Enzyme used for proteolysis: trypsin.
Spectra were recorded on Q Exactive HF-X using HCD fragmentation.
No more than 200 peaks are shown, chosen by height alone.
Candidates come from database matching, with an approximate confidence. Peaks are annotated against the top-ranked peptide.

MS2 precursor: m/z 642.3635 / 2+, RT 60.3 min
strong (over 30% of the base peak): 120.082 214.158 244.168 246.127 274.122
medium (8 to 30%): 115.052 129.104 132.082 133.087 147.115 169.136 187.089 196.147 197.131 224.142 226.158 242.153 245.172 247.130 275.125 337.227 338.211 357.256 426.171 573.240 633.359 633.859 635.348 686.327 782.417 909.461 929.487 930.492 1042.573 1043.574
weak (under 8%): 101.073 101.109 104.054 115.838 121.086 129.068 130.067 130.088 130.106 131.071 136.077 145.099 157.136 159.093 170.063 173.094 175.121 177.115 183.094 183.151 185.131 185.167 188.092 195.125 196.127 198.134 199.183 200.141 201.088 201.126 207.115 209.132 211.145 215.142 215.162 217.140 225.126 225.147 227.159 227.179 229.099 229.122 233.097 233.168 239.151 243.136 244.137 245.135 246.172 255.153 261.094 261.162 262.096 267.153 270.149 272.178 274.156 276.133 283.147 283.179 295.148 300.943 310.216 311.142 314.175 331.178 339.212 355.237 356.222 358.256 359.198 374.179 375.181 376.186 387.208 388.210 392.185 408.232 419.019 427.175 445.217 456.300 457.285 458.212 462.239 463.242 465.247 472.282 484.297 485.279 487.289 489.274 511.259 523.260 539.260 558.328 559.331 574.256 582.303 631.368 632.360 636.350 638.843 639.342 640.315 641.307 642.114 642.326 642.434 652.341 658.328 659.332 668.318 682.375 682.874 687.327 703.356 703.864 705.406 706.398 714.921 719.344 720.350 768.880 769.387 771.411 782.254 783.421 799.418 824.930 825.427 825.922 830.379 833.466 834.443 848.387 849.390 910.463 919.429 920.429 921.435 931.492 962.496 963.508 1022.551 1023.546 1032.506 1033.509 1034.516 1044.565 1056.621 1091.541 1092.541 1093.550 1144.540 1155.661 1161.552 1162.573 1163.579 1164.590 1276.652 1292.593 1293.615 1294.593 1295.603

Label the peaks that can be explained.
y1 = 147.12; y2 = 244.17; y3 = 357.26; y4 = 472.28; y5 = 635.35; y6 = 782.42; y7 = 929.49; y7 2+ = 465.25; y8 = 1042.57; y9 = 1155.66; b2 = 242.15; b3 = 355.24; y1-H2O = 129.10; y1-NH3 = 130.09; y2-H2O = 226.16; b2-H2O = 224.14; b2-NH3 = 225.13; b3-H2O = 337.23; b3-NH3 = 338.21; b4-H2O = 484.30; b4-NH3 = 485.28; b5-H2O = 631.37; b7-H2O = 909.46; b8-H2O = 1022.55; a1 = 101.07; a2 = 214.16; precursor-H2O 2+ = 633.36; LP-CO internal = 183.15; II-CO internal = 199.18; DL-CO internal = 201.13; LP internal = 211.15; II internal = 227.18; DL internal = 229.12; IF-CO internal = 233.17; IF internal = 261.16; FF-CO internal = 267.15; FY-CO internal = 283.15; FF internal = 295.15; FY internal = 311.14; YDL internal = 392.19; IFF internal = 408.23; FYD internal = 426.17; FFY internal = 458.21; FYDL internal = 539.26; FFYD internal = 573.24; imm K = 101.11; imm F = 120.08; imm Y = 136.08; imm F iso1 = 121.09; y1-H2O iso1 = 130.11; a2 iso1 = 215.16; b2-H2O iso1 = 225.15; y2-H2O iso1 = 227.16; y2 iso1 = 245.17; y2 iso2 = 246.17; b3-NH3 iso1 = 339.21; y3 iso1 = 358.26; FYD internal iso1 = 427.18; precursor-H2O 2+ iso1 = 633.86; y5 iso1 = 636.35; y6 iso1 = 783.42; b7-H2O iso1 = 910.46; y7 iso1 = 930.49; y7 iso2 = 931.49; b8-H2O iso1 = 1023.55; y8 iso1 = 1043.57

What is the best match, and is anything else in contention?
1) QIIFFYDLPK	99%
Likely interfering peptide: SWLMELAEEQFAKDPK (3+), giving b2 = 274.12; y3 = 359.20; b3 = 387.21; y4 = 487.29; y5 = 558.33; y6 = 705.41; y7 = 833.47